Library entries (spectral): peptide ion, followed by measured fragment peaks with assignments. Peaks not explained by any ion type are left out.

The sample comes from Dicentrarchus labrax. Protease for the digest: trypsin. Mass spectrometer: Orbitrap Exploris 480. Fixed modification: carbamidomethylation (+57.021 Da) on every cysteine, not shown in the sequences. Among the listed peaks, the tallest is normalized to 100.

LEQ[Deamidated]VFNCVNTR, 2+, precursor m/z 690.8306
BEGIN PEAKS
120.081:100% imm(F)
133.043:21% imm(C(cam))
175.119:18% y1
215.139:22% a2
243.134:26% b2
276.169:10% y2
372.177:16% b3
390.211:6% y3
489.282:4% y4
649.308:10% y5
763.351:19% y6
893.395:5% y7-NH3
910.419:41% y7
1009.488:16% y8
1138.530:18% y9
END PEAKS
Match confidence: 99%

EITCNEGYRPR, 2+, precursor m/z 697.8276
BEGIN PEAKS
175.119:23% y1
215.139:76% a2
243.134:16% b2
272.172:40% y2
576.764:37% y9 2+
631.331:25% y5-NH3
633.307:38% y10 2+
648.358:24% y5
688.822:94% precursor-H2O 2+
689.320:100% precursor-NH3 2+
874.416:25% y7-NH3
1034.446:20% y8-NH3
1123.483:18% b9
1135.497:30% y9-NH3
END PEAKS
Match confidence: 99%

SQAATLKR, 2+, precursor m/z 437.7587
BEGIN PEAKS
158.093:2% y1-NH3
175.119:41% y1
188.103:4% a2
198.087:3% b2-H2O
199.072:7% b2-NH3
216.098:57% b2
270.109:3% b3-NH3
286.189:3% y2-NH3
287.135:15% b3
303.213:4% y2
330.215:6% y6 2+
385.242:7% y7-H2O 2+
385.731:16% y7-NH3 2+
416.298:7% y3
429.246:4% precursor-NH3 2+
517.346:20% y4
588.383:38% y5
642.394:6% y6-NH3
659.420:100% y6
770.454:8% y7-NH3
END PEAKS
Match confidence: 99%

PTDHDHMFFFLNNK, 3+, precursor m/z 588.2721
BEGIN PEAKS
120.081:100% imm(F)
129.102:75% y1-H2O
130.086:20% y1-NH3
147.113:29% y1
171.113:27% a2
261.156:25% y2
352.143:50% b6 2+
375.200:28% y3
417.663:30% b7 2+
488.283:22% y4
491.196:29% b8 2+
564.732:22% b9 2+
566.218:24% b5
635.352:24% y5
703.280:42% b6
782.423:30% y6
929.489:24% y7
1060.538:20% y8
END PEAKS
Match confidence: 99%